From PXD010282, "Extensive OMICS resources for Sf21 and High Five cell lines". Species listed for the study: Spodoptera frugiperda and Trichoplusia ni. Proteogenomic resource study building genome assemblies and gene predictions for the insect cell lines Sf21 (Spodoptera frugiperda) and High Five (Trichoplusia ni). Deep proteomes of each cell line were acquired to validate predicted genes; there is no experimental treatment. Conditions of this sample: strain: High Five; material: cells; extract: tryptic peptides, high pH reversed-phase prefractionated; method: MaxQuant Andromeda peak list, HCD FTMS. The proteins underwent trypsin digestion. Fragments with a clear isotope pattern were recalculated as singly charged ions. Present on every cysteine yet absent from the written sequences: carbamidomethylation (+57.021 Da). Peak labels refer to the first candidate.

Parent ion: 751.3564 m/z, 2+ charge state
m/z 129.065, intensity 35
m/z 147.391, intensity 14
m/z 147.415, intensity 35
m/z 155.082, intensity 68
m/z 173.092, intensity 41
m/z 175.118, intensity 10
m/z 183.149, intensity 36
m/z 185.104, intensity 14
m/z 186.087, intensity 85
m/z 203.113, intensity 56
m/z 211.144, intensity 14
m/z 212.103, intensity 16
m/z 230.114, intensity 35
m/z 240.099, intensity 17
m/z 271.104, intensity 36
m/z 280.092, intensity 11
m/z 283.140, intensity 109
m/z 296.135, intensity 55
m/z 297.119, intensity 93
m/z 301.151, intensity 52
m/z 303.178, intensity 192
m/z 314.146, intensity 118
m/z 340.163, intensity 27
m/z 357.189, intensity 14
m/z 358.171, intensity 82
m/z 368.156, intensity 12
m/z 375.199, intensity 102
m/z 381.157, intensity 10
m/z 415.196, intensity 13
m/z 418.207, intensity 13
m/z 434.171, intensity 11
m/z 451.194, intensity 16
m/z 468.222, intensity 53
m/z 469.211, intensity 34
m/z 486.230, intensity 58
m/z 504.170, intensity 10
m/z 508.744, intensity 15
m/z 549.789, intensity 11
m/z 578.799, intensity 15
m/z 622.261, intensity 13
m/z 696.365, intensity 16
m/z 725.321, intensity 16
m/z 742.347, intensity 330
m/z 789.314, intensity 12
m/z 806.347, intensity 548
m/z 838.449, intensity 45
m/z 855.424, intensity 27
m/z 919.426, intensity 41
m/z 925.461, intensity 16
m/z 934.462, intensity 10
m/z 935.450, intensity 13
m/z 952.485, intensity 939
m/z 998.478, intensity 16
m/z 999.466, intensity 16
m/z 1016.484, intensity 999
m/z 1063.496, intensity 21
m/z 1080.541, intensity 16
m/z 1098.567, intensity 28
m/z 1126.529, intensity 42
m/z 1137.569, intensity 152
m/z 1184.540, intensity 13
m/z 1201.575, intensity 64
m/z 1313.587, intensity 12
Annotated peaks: 175.118 y1 | 303.178 y2 | 418.207 y3 | 622.261 y5 | 806.347 y7 | 919.426 y8 | 1016.484 y9 | 508.744 y9²⁺ | 173.092 b2 | 301.151 b3 | 358.171 b4 | 486.230 b5 | 696.365 b7 | 789.314 y7-NH3 | 952.485 y9-CH4SO | 998.478 y9-H2O | 999.466 y9-NH3 | 1080.541 y10-CH4SO | 1126.529 y10-H2O | 1137.569 y11-CH4SO | 1184.540 y11-NH3 | 155.082 b2-H2O | 283.140 b3-H2O | 340.163 b4-H2O | 468.222 b5-H2O | 742.347 precursor-H2O²⁺ | 183.149 int PL-CO | 186.087 int QG | 211.144 int PL | 212.103 int TQ-H2O | 230.114 int TQ | 314.146 int QGQ | 415.196 int TQGQ
Proposed sequence: ATQGQPLPSGM[Oxidation]DQR (99%)
Modifications: oxidation on M11
Molecular formula: C60H100N20O23S
Theoretical neutral mass: 1500.6991 Da
Precursor error: -0.6 ppm
Intensity explained: 83%
Cleavages seen: 10 of 13
Taxon: Trichoplusia ni
Observed mass: 1500.698 Da
Residues the ladder does not order: A1-T2, P8-S9, G10-M11